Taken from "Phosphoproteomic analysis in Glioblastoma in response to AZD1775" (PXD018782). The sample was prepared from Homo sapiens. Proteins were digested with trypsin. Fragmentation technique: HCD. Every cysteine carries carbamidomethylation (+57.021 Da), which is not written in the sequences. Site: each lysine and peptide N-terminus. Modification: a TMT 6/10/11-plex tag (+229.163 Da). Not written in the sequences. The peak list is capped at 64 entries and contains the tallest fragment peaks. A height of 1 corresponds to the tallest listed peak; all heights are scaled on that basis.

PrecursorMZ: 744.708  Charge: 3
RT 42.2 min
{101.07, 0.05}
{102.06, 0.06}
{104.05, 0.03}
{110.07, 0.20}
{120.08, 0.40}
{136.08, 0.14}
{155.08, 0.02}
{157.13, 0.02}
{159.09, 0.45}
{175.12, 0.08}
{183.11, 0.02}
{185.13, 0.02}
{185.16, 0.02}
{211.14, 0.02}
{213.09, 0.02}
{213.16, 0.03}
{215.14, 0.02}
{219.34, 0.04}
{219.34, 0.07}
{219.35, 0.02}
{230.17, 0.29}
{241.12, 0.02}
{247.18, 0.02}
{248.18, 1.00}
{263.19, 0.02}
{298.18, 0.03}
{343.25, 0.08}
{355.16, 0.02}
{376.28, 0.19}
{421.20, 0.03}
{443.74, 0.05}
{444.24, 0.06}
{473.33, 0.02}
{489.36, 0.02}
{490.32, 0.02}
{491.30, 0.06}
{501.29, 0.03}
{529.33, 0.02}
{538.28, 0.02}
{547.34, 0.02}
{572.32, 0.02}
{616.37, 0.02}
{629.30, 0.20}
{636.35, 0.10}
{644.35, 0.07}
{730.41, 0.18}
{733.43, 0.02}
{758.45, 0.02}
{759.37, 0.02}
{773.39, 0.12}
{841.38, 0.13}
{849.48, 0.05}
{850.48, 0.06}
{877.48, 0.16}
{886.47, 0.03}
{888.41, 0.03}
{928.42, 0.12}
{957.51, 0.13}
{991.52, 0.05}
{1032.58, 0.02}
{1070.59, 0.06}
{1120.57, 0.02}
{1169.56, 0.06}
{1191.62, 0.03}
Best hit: LWSNFWGALSPDGYYAR [very strong, 99%]
Chemical formula: C104[13C]4H147N24[15N]O27 | Bond coverage: 12 of 16 | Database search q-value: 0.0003 | Protein: Procollagen-lysine,2-oxoglutarate 5-dioxygenase 2 (PLOD2, O00469) | Residues: 424-440 | Precursor neutral mass: 2231.102 Da
Assigned peaks:
* 175.12 = y1
* 629.30 = y5
* 841.38 = y7
* 421.20 = y7^2
* 928.42 = y8
* 1169.56 = y11
* 343.25 = b1
* 529.33 = b2
* 616.37 = b3
* 730.41 = b4
* 877.48 = b5
* 1120.57 = b7
* 1191.62 = b8
* 849.48 = a5
* 298.18 = internal LSP
* 120.08 = imm F
* 136.08 = imm Y
* 159.09 = imm W
* 230.17 = tag ion